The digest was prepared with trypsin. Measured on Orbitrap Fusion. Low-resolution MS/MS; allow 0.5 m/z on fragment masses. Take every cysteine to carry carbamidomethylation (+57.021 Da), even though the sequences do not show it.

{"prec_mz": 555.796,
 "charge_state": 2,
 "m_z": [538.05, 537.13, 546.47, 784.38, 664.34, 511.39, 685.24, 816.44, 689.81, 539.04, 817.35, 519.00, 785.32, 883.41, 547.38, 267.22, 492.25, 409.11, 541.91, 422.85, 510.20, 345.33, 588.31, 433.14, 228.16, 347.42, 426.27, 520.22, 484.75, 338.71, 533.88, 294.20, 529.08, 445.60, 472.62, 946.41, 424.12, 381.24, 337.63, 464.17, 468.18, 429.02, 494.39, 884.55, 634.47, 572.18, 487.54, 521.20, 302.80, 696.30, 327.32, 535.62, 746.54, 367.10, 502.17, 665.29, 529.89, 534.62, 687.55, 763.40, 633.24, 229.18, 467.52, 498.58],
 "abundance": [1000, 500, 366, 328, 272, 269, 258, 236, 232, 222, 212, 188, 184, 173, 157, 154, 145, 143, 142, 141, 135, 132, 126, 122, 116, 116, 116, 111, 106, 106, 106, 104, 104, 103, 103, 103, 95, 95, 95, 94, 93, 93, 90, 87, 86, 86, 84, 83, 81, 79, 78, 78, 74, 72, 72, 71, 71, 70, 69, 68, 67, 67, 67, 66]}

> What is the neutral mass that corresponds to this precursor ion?
Mass (neutral) 1109.577 Da, computed as (m/z − 1.00728) × 2.

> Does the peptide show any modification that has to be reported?
No reportable modification.

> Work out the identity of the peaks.
  294.20 y2
  409.11 y3
  685.24 y5
  784.38 y6
  883.41 y7
  228.16 b2
  327.32 b3
  426.27 b4
  946.41 b8-18
  546.47 precursor-18^2
  785.32 y6 13C
  884.55 y7 13C

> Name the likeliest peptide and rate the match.
LNVVEFDFK 95%

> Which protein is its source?
NAD(P)-binding domain-containing protein (KP509_19G051100, A0A8T2SNV0), residues 224 to 232.

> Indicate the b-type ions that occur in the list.
b2, b3 and b4.

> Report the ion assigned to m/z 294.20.
It is y2 at m/z 294.20: the last 2 residues (FK), charge 1+.